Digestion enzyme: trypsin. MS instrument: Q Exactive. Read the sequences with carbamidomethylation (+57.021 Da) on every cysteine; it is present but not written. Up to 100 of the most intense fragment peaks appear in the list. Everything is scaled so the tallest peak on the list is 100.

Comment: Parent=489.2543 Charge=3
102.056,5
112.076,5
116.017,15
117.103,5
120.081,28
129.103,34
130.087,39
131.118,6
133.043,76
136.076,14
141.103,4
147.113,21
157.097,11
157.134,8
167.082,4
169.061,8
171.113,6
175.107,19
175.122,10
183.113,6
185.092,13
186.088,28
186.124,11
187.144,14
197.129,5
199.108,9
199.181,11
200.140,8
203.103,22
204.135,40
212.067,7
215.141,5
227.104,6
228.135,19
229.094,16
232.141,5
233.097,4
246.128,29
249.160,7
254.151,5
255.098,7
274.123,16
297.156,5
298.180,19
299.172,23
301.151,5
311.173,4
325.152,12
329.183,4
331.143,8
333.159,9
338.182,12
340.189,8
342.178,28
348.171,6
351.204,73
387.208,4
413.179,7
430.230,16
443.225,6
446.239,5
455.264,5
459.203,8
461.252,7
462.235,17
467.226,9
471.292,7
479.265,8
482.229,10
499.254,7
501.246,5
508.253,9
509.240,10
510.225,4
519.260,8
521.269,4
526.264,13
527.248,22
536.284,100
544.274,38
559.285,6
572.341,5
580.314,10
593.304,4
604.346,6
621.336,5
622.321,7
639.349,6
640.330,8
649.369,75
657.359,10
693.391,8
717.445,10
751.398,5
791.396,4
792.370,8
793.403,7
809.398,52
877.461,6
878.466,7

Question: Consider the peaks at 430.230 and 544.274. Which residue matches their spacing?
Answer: The step is 114.044; asparagine (N) has residue mass 114.043 and matches it.

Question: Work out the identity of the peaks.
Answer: [(147.113, "y1"), (204.135, "y2"), (351.204, "y3"), (479.265, "y4"), (536.284, "y5"), (649.369, "y6"), (809.398, "y7"), (203.103, "b2"), (430.230, "b4"), (544.274, "b5"), (657.359, "b6"), (129.103, "y1-H2O"), (130.087, "y1-NH3"), (186.124, "y2-H2O"), (461.252, "y4-H2O"), (462.235, "y4-NH3"), (519.260, "y5-NH3"), (792.370, "y7-NH3"), (185.092, "b2-H2O"), (298.180, "b3-H2O"), (526.264, "b5-H2O"), (527.248, "b5-NH3"), (639.349, "b6-H2O"), (640.330, "b6-NH3"), (175.107, "a2"), (171.113, "int LG"), (186.088, "int GQ"), (187.144, "int TI-CO"), (197.129, "int TI-H2O"), (200.140, "int IN-CO"), (215.141, "int TI"), (228.135, "int IN"), (229.094, "int NN"), (246.128, "int LC-CO"), (274.123, "int LC"), (299.172, "int LGQ"), (311.173, "int TIN-H2O"), (329.183, "int TIN"), (331.143, "int CLG"), (333.159, "int GQF"), (342.178, "int INN"), (387.208, "int LCL"), (443.225, "int TINN"), (446.239, "int LGQF"), (455.264, "int INNL"), (459.203, "int CLGQ"), (120.081, "imm(F)"), (133.043, "imm(C(cam))")]

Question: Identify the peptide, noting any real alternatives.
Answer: TTINNLCLGQFGK (confidence 99%)

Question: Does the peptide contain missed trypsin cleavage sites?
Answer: There are none.

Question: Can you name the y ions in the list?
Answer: y1, y2, y3, y4, y5, y6 and y7.